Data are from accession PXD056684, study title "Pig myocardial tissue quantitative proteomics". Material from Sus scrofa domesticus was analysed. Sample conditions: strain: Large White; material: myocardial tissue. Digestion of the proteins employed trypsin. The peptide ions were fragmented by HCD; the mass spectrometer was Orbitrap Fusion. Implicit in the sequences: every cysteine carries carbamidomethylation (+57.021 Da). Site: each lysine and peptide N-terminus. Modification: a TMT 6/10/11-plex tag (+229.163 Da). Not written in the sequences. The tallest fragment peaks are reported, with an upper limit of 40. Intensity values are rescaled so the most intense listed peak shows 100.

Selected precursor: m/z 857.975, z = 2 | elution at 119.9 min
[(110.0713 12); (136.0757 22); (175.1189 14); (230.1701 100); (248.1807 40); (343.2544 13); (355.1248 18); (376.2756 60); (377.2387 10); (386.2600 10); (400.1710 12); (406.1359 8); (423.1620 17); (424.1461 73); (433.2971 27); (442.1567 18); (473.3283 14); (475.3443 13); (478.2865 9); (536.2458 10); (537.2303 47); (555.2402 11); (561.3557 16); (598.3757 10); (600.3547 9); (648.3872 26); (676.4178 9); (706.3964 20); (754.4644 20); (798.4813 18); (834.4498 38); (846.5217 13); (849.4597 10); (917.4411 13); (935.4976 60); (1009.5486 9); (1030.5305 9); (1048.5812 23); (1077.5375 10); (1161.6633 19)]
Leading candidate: FTLDEQNYVK [99%]
Modifications: only the fixed ones
Theoretical neutral mass: 1713.9343 Da
Share of listed intensity explained: 30%
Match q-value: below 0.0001
Peak annotations: 376.2756 y1; 475.3443 y2; 1009.5486 y6; 377.2387 b1; 478.2865 b2; 706.3964 b4; 1077.5375 b7; 849.4597 precursor-NH3²⁺; 136.0757 immonium Y; 230.1701 whole tag